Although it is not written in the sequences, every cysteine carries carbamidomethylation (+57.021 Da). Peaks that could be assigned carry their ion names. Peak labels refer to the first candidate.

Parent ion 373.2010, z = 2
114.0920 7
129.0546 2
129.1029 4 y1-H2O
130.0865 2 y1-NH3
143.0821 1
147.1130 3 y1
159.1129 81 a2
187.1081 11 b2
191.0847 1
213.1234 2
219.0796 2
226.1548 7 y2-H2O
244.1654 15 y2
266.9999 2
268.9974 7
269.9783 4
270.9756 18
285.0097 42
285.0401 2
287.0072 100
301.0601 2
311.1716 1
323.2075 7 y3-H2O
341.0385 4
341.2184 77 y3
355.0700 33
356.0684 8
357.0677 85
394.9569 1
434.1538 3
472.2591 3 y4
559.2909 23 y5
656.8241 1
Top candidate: SVSMPPK
Probability: 0.99
Alternative assignments: none
PTMs: none | Molecular formula: C32H56N8O10S | Monoisotopic mass: 744.3840 Da | Matched intensity: 41% | Species: Homo sapiens | Precursor neutral mass: 744.387 Da | Order not shown by the fragments: S1-V2

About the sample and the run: Sampled organism(s): Homo sapiens. Proteins were cut into peptides with trypsin. Fragmentation mode: HCD.